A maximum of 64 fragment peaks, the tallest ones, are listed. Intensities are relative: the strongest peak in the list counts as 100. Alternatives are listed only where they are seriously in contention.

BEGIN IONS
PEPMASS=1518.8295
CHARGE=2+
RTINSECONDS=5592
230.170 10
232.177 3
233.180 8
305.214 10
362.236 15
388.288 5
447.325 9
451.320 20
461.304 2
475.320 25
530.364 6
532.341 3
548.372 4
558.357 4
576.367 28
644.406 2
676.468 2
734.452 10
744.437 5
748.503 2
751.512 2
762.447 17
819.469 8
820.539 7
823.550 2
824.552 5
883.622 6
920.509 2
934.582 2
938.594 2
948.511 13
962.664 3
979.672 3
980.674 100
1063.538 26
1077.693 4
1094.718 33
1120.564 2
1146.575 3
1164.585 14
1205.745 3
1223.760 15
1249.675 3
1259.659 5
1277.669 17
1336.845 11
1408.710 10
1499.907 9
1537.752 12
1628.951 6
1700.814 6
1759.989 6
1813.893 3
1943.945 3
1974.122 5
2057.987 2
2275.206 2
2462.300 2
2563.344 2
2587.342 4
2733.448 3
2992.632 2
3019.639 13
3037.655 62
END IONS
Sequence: [TMTpro]-GITWGEDTLMEYLENPK[TMTpro]K[TMTpro] (near certain)
PTMs: a TMTpro tag on the N-terminus, a TMTpro tag on K17 and a TMTpro tag on K18 | Bonds covered: 17 of 17 | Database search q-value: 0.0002 | Residues the ladder does not order: none
Fragment matches: 305.21 whole tag; 362.24 b1; 447.33 a2; 451.32 y1; 475.32 b2; 530.36 int. PK[TMTpro]; 548.37 a3; 558.36 b3-H2O; 576.37 b3; 644.41 int. NPK[TMTpro]; 734.45 a4; 744.44 b4-H2O; 762.45 b4; 819.47 b5; 883.62 y2; 920.51 a6; 948.51 b6; 962.66 y3-H2O; 980.67 y3; 1063.54 b7; 1077.69 y4-NH3; 1094.72 y4; 1146.58 b8-H2O; 1164.59 b8; 1205.75 y5-H2O; 1223.76 y5; 1249.68 a9; 1259.66 b9-H2O; 1277.67 b9; 1336.85 y6; 1408.71 b10; 1499.91 y7; 1537.75 b11; 1628.95 y8; 1700.81 b12; 1759.99 y9; 1813.89 b13; 1974.12 y11; 2275.21 y14

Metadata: The sample material stems from Rattus norvegicus. Conditions of this sample: material: hippocampus; time: aged (70 weeks old at start); tmt mix: ethanol gavage and water gavage rats; fraction: 6. Cleaved with trypsin. The peptides were measured on Q Exactive HF.